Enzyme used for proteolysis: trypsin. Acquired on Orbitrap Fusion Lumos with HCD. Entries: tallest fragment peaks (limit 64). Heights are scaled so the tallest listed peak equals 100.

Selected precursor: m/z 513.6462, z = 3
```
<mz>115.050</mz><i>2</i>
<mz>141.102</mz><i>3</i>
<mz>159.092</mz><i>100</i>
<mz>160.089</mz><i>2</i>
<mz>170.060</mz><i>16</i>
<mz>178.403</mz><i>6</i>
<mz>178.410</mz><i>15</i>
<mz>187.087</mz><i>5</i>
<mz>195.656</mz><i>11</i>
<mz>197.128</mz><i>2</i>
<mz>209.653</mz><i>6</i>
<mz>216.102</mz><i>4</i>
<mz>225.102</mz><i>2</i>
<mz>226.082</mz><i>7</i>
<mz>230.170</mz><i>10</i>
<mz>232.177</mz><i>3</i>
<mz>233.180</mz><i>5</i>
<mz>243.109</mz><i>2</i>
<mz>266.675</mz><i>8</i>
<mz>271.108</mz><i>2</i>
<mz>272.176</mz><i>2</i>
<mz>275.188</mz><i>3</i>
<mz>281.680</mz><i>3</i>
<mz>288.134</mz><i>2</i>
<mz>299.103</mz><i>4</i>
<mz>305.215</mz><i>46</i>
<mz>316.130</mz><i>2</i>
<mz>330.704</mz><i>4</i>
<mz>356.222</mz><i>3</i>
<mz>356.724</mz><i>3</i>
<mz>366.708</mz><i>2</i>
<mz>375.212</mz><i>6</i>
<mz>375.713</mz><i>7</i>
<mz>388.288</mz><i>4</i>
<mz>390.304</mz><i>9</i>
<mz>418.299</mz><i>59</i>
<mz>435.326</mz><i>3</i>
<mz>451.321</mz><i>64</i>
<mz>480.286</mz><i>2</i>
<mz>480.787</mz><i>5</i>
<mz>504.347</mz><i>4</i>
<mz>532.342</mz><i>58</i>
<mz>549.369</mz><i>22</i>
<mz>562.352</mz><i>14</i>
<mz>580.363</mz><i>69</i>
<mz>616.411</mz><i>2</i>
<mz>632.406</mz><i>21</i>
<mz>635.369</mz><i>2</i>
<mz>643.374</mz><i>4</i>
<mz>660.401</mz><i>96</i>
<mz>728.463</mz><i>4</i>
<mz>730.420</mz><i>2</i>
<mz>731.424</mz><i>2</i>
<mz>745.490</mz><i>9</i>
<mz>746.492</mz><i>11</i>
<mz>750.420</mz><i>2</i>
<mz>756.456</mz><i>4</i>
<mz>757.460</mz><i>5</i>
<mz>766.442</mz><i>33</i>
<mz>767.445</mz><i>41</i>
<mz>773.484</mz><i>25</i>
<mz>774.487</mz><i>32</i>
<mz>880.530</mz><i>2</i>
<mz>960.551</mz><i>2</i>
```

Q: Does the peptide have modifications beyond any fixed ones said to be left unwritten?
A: Yes. What should be reported: a TMTpro tag on the N-terminus and a TMTpro tag on K7.

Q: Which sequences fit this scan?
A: [TMTpro]-LNQLWEK[TMTpro] 99%

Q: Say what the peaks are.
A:
W immonium	159.092
int(NQ)	243.109
y2-H2O++	281.680
int(WE-CO)	288.134
intact tag	305.215
int(WE)	316.130
y3-NH3++	375.212
a1	390.304
b1	418.299
y1	451.321
a2	504.347
b2	532.342
y2-H2O	562.352
y2	580.363
a3	632.406
b3-NH3	643.374
b3	660.401
a4	745.490
b4-NH3	756.456
y3	766.442
b4	773.484

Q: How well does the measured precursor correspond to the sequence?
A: Calculated m/z: 513.6444; error: +3.5 ppm.

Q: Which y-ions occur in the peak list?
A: y1, y2 and y3.

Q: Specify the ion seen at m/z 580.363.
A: Ion y2 is the peak at m/z 580.363: the last 2 residues (EK), charge 1+.

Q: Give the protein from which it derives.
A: Alpha-2-macroglobulin receptor-associated protein (LRPAP1, P30533), residues 59 to 65.